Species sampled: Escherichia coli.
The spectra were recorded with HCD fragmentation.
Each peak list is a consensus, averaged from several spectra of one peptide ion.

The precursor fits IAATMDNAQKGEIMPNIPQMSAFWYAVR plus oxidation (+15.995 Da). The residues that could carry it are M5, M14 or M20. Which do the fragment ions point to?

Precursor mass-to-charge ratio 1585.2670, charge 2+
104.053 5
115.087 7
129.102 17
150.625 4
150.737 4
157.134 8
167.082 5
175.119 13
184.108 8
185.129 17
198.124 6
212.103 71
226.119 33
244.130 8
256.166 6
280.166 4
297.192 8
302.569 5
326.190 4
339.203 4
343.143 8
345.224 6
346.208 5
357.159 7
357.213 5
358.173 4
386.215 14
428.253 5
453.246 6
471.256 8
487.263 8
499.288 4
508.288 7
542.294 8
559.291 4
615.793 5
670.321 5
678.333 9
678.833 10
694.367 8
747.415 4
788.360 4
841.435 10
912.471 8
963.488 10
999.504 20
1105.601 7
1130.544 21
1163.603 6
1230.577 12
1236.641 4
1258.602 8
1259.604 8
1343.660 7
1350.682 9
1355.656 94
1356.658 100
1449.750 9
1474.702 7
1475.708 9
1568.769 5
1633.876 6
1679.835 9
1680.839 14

The location is M14: IAATMDNAQKGEIM(ox)PNIPQMSAFWYAVR. Compatible with y9+ at 1130.544, y11+ at 1355.656 and y14+ at 1679.835: M14. Not compatible: M20. Ion evidence (b8+ at 788.360, b12+ at 1230.577 and b13+ at 1343.660) fits M14, not M5.

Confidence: confident
Marked peaks:
imm(M) 104.053
a2+ 157.134
y1+ 175.119
b2+ 185.129
int(AAT-H2O) 226.119
int(AAT) 244.130
b3+ 256.166
b4-H2O+ 339.203
y3+ 345.224
int(PQM) 357.159
b4+ 357.213
int(IM(ox)P) 358.173
int(KGEI) 428.253
int(NIPQ) 453.246
y4+ 508.288
y5+ 694.367
b8+ 788.360
y6+ 841.435
y7+ 912.471
y8+ 999.504
y9+ 1130.544
b12+ 1230.577
y10+ 1258.602
y10+ iso1 1259.604
b13+ 1343.660
y11+ 1355.656
y11+ iso1 1356.658
y14+ 1679.835
y14+ iso1 1680.839